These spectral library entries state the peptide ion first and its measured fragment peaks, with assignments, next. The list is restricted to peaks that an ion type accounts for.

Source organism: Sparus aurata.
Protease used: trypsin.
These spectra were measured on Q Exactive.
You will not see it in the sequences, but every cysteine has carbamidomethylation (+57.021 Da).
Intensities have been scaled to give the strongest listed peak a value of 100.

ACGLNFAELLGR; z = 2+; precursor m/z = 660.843
102.0549	23	imm. E
120.0804	100	imm. F
175.1181	25	y1
232.0739	43	b2
232.1393	28	y2
289.0950	62	b3
458.3064	27	y4
587.3486	27	y5
658.3851	66	y6
805.4527	51	y7
919.4950	80	y8
1089.6001	71	y10
Confidence in the match: 0.99

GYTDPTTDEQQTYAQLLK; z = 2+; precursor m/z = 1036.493
147.1118	35	y1
193.0963	100	a2
221.0905	49	b2
260.1954	23	y2
373.2794	30	y3
415.1810	29	int(TDPT)
501.3374	24	y4
572.3729	38	y5
735.4348	26	y6
809.4039	19	y14-H2O 2+
818.4098	63	y14 2+
836.4830	36	y7
964.5422	26	y8
1092.5996	30	y9
1221.6420	25	y10
1336.6748	44	y11
1437.7136	37	y12
1635.8164	71	y14
Confidence in the match: 0.99

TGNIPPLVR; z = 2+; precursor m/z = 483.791
70.0655	51	imm. P
72.0811	43	imm. V
74.0603	21	a1
86.0965	100	imm. L/I
87.0554	35	imm. N
131.0808	5	a2
159.0755	14	b2
175.1180	19	y1
200.1382	16	int(NI-CO)
228.1329	7	int(NI)
273.1177	37	b3
291.1904	10	y5 2+
581.3735	55	y5
Confidence in the match: 0.95